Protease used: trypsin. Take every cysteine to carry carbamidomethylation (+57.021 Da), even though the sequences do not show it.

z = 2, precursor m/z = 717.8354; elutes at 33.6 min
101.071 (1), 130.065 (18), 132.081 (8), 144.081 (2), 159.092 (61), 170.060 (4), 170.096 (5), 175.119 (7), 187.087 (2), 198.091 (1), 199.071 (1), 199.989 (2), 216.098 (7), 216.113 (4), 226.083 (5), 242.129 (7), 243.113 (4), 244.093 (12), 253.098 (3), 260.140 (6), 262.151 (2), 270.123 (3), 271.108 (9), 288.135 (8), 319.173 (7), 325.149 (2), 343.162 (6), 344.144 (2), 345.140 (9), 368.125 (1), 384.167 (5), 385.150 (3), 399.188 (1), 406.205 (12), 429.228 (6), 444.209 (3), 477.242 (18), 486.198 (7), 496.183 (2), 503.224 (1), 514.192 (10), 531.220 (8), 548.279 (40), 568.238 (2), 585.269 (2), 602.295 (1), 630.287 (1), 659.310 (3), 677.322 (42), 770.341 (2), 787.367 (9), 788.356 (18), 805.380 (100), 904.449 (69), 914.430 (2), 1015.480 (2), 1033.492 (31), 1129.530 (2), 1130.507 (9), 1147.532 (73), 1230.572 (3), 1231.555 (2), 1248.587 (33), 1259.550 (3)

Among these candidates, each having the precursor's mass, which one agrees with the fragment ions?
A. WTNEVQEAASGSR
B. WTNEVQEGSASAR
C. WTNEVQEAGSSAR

Answer: A

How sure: 0.99
Marked peaks: 805.380 -> y8 | 1147.532 -> y11 | 904.449 -> y9 | 159.092 -> imm W | 677.322 -> y7 | 548.279 -> y6 | 1248.587 -> y12 | 1033.492 -> y10 | 477.242 -> y5 | 788.356 -> y8-NH3 | 244.093 -> int NE | 406.205 -> y4 | 514.192 -> b4-NH3 | 345.140 -> int TNE | 787.367 -> y8-H2O | 1130.507 -> y11-NH3 | 531.220 -> b4 | 288.135 -> b2 | 319.173 -> y3 | 216.098 -> int TN | 175.119 -> y1 | 343.162 -> int NEV | 260.140 -> a2 | 226.083 -> int NE-H2O | 384.167 -> b3-H2O | 1230.572 -> y12-H2O | 659.310 -> y7-H2O | 270.123 -> b2-H2O | 385.150 -> b3-NH3 | 444.209 -> int TNEV | 1015.480 -> y10-H2O | 1129.530 -> y11-H2O | 1231.555 -> y12-NH3 | 325.149 -> int NEV-H2O | 262.151 -> y2 | 101.071 -> imm Q | 503.224 -> a4 | 602.295 -> a5 | 630.287 -> b5